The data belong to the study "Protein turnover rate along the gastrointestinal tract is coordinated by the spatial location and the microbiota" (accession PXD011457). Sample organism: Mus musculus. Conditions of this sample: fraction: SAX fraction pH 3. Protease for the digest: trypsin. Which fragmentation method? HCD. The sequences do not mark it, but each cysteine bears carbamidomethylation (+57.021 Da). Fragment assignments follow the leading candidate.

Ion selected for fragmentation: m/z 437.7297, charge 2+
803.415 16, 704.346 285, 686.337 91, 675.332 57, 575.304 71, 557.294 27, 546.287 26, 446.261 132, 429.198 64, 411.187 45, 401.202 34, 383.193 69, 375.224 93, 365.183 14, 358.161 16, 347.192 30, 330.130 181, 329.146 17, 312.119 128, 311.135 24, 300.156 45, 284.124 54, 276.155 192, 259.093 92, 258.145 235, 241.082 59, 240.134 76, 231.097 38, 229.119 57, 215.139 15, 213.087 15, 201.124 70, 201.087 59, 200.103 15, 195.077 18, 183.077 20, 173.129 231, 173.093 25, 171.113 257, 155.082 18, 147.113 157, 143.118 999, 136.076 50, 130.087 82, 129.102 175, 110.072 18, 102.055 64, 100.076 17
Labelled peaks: 102.055: imm E, 129.102: y1-H2O, 130.087: y1-NH3, 143.118: a2, 147.113: y1, 171.113: b2, 173.093: internal EA-CO, 183.077: internal EA-H2O, 201.087: internal EA, 201.124: internal VE-CO, 229.119: internal VE, 231.097: internal EE-CO, 241.082: internal EE-H2O, 258.145: y2-H2O, 259.093: internal EE, 276.155: y2, 300.156: b3, 312.119: internal EEA-H2O, 330.130: internal EEA, 358.161: internal VEE, 375.224: y3, 401.202: a4, 411.187: b4-H2O, 429.198: b4, 446.261: y4, 557.294: y5-H2O, 575.304: y5, 686.337: y6-H2O, 704.346: y6, 803.415: y7
Best hit: AVEEAVEK (0.99)
Modified residues: none
Elemental formula: C37H63N9O15
Precursor error: +0.6 ppm
Cleavages seen: 7 of 7
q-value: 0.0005
From protein: Conserved oligomeric Golgi complex subunit 8 (Cog8, Q9JJA2)
Organism: Mus musculus
Observed mass: 873.445 Da
Residues the ladder does not order: none